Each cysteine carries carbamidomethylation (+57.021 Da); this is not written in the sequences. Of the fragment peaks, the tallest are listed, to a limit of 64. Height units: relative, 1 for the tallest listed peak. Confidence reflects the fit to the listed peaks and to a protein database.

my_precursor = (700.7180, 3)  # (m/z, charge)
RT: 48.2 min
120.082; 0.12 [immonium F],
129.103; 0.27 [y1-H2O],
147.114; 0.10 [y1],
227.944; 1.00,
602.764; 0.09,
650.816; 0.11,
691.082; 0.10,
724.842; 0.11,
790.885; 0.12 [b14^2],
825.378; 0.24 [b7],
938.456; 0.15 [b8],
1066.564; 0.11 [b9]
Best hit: [Gln->pyro-Glu]-QDLVRDDIKVSVNDFIIK
Conf.: strong
Modifications: cyclisation to pyroglutamate on the N-terminus; Molecular formula: C94H154N24O30; Calculated mass: 2099.1263 Da; Error: +2.8 ppm; Matched intensity: 44%; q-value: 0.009; Observed mass: 2099.132 Da; Stretches of unproven order: Q1-D7, V10-D14, F15-I17

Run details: Species in the dataset: Mus musculus and Heterocephalus glaber. Recorded for this sample: extract: in-gel tryptic digest. Enzyme used for proteolysis: trypsin. Spectra were acquired by HCD fragmentation; the instrument was Orbitrap Exploris 480.